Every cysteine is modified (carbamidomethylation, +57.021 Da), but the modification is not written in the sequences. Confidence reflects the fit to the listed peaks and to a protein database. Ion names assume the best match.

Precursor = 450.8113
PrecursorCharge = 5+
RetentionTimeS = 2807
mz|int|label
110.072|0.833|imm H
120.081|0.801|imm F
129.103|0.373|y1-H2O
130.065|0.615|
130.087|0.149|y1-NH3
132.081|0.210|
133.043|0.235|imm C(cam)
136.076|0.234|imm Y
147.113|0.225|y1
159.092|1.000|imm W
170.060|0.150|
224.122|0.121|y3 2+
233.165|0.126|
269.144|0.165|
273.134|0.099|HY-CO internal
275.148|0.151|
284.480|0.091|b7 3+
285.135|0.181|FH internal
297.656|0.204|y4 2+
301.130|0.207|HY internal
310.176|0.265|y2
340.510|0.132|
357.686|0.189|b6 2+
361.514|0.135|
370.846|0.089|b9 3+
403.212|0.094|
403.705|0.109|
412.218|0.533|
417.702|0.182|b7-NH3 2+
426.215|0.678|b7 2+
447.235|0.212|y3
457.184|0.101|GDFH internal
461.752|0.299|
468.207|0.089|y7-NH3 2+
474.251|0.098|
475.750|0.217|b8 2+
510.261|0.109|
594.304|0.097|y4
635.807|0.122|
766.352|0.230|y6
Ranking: {"EARSRNHVCSTWGDFHYK": "99%"}
Mods: only the fixed ones
Theoretical neutral mass: 2249.0185 Da
Precursor error: +0.7 ppm
Matched intensity: 70%
Cleavages seen: 9 of 17
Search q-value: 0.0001
Measured neutral mass: 2249.020 Da
Stretches of unproven order: E1-N6, S10-W12, G13-D14

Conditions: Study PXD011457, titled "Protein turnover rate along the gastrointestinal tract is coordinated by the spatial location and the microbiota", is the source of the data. Sample organism: Mus musculus. Sample details: fraction: SAX fraction pH 3. Digested with trypsin. Fragmentation mode: HCD.